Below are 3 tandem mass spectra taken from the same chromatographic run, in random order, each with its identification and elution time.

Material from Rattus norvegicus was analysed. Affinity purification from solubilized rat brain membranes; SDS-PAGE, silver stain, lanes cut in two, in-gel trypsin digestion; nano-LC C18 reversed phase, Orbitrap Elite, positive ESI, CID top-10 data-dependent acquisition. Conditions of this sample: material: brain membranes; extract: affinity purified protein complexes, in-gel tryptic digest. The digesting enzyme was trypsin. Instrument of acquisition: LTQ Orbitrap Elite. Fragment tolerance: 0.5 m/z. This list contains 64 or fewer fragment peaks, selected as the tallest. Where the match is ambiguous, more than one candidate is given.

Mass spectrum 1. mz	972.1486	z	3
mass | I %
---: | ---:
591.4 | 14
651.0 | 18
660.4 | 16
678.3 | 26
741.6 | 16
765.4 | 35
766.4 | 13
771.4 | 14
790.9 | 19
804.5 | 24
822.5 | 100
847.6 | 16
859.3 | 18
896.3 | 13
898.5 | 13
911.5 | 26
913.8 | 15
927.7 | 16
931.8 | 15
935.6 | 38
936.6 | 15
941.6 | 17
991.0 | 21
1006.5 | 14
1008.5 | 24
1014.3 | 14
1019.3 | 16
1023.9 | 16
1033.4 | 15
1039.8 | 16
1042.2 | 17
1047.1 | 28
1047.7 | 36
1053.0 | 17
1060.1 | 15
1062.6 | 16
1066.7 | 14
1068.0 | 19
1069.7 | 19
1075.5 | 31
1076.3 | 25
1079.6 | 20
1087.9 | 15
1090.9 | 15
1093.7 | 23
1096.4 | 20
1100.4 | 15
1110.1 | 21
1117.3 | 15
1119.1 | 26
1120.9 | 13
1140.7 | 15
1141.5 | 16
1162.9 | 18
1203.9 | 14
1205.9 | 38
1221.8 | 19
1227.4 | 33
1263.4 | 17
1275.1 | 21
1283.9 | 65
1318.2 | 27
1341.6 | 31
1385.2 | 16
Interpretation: MRECDGLTDALLYVIQSALGSSEIDSK
Conf.: very strong
Interpreted peaks: y(5)+ (591.4), y(6)+ +S (678.3), y(7)+ +S (765.4), y(8)+ +G (822.5), y(9)+ +L (935.6), y(10)+ +A (1006.5), y(11)+ +S (1093.7), y(12)+ +Q (1221.8), y(22)++ (1140.7), b(13)++ (741.6), b(15)++ +VI (847.6), b(16)++ +Q (911.5), b(21)++ (1119.1), b(22)++ +S (1162.9), b(23)++ +E (1227.4), b(24)++ +I (1283.9), b(25)++ +D (1341.6), y(8)-H2O+ (804.5), b(20)++ or b(10)-NH3+ (1075.5), y(7)+ isotope (766.4), y(9)+ isotope (936.6)
Recorded at 75.0 min

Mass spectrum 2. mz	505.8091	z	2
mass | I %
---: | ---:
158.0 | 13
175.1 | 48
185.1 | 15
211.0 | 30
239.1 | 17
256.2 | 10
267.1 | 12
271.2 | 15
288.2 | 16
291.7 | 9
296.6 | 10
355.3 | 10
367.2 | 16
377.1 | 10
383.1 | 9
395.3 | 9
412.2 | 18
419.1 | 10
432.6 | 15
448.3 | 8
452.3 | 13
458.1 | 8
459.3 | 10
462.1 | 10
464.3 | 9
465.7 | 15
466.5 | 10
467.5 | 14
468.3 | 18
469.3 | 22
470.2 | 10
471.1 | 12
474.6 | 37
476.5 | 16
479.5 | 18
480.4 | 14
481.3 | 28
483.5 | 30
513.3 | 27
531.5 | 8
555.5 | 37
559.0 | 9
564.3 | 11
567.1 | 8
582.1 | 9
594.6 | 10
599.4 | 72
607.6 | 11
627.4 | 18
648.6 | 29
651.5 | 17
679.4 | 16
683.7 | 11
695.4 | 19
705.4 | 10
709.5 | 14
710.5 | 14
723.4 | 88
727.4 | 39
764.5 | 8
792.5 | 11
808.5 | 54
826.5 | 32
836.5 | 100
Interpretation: (fo)-RVQTPLLR
Conf.: strong
Interpreted peaks: y(1)+ +R (175.1), y(2)+ +L (288.2), y(5)+ +TPL (599.4), y(6)+ +Q (727.4), y(7)+ +V (826.5), b(1)+ +(fo)-R (185.1), b(3)+ +VQ (412.2), b(4)+ +T (513.3), b(6)+ +PL (723.4), b(7)+ +L (836.5), y(4)-NH3+ (481.3), b(2)-NH3+ (267.1), b(3)-NH3+ (395.3), b(6)-H2O+ (705.4), a(2)+ (256.2)
Recorded at 40.8 min

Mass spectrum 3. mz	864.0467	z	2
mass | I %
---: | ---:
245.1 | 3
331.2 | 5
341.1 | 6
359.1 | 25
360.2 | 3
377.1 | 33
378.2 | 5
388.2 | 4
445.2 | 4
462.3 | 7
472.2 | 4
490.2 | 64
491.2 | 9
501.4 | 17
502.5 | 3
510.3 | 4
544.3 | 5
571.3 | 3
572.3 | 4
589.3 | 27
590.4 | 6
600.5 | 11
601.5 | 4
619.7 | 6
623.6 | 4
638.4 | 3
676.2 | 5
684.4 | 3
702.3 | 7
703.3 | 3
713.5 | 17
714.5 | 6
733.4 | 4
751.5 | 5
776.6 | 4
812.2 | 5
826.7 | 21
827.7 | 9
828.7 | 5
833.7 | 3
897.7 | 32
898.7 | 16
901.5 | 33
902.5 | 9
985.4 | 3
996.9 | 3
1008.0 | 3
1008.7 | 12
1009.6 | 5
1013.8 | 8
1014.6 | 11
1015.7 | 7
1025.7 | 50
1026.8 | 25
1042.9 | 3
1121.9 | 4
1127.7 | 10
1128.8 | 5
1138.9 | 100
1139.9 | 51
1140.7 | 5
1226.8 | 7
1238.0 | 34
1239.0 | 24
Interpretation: (fo)-FSNLVLQALLVLLKK
Conf.: strong
Interpreted peaks: y(3)+ +LKK (388.2), y(4)+ +L (501.4), y(5)+ +V (600.5), y(6)+ +L (713.5), y(7)+ +L (826.7), y(8)+ +A (897.7), y(9)+ +Q (1025.7), y(10)+ +L (1138.9), y(11)+ +V (1238.0), y(14)++ +SNL (776.6), b(3)+ +(fo)-FSN (377.1), b(4)+ +L (490.2), b(5)+ +V (589.3), b(6)+ +L (702.3), b(8)+ +QA (901.5), b(9)+ +L (1014.6), b(10)+ +L (1127.7), b(11)+ +V (1226.8), y(9)-NH3+ (1008.7), b(2)-H2O+ (245.1), b(3)-H2O+ (359.1), b(4)-H2O+ (472.2), b(5)-H2O+ (571.3), b(5)-NH3+ (572.3), b(6)-H2O+ (684.4), a(4)+ (462.3), b(3)+ isotope (378.2), b(4)+ isotope (491.2), y(4)+ isotope (502.5), b(5)+ isotope (590.4), y(5)+ isotope (601.5), b(6)+ isotope (703.3), y(6)+ isotope (714.5), y(7)+ isotope (827.7), y(8)+ isotope (898.7), b(8)+ isotope (902.5), y(9)-NH3+ isotope (1009.6), b(9)+ isotope (1015.7), y(9)+ isotope (1026.8), b(10)+ isotope (1128.8), y(10)+ isotope (1139.9), y(11)+ isotope (1239.0)
Recorded at 76.6 min